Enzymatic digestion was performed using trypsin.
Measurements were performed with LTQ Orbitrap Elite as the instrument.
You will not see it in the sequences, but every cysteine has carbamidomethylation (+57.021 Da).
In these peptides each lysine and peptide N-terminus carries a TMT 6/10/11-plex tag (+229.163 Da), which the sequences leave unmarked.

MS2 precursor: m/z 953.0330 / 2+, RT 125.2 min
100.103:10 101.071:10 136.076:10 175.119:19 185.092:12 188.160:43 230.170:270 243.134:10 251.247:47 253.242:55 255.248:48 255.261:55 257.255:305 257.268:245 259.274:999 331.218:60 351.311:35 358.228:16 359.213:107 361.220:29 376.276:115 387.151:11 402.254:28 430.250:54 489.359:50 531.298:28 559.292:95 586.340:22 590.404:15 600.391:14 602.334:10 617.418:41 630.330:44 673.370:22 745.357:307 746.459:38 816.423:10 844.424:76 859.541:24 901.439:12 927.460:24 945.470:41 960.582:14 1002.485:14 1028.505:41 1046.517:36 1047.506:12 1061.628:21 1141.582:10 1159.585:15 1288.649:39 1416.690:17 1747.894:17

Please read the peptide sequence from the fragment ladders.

Precursor (2+) at m/z 953.0330: neutral mass 1904.051 Da.

The y-ion series, read from the C-terminus, with a start of 19.018 (water plus a proton):
y1 376.276: +357.258 = K(+229.16)
y2 489.359: +113.083 = L/I
y3 617.418: +128.059 = Q
y4 746.459: +129.041 = E
y5 859.541: +113.082 = L/I
y6 960.582: +101.041 = T
y7 1061.628: +101.046 = T
End of the y ladder to MH+: 843.43 = a stretch of undetermined residues

We read the b series from the N-terminus, starting from a proton (1.007):
b1 359.213: +358.206 = E with the terminal +229.16
b2 430.250: +71.037 = A
b3 559.292: +129.042 = E
b4 630.330: +71.038 = A
b5 745.357: +115.027 = D
b6 844.424: +99.067 = V
b7 945.470: +101.046 = T
b8 1046.517: +101.047 = T
b10 1288.649: +242.132 = a gap that fits E + L/I (order open)
b11 1416.690: +128.041 = Q
Gap between the last b ion and the whole peptide (MH+, less water): 470.36 = a gap that fits K(+229.16) + L/I (order open)

The sequence assigned to this spectrum is EAEADVTTLEQIK, and its computed mass is 1904.051 Da. Telling L from I takes more than these masses.

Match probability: 0.99
Peaks accounted for:
y1	376.276
y2	489.359
y3	617.418
y4	746.459
y5	859.541
y6	960.582
y7	1061.628
b1	359.213
b2	430.250
b3	559.292
b4	630.330
b5	745.357
b6	844.424
b7	945.470
b8	1046.517
b10	1288.649
b11	1416.690
y3-NH3	600.391
b7-H2O	927.460
b8-H2O	1028.505
b9-H2O	1141.582
a1	331.218
a2	402.254
a3	531.298
a4	602.334
int(AEAD)	387.151
Q immonium	101.071
cleaved tag	230.170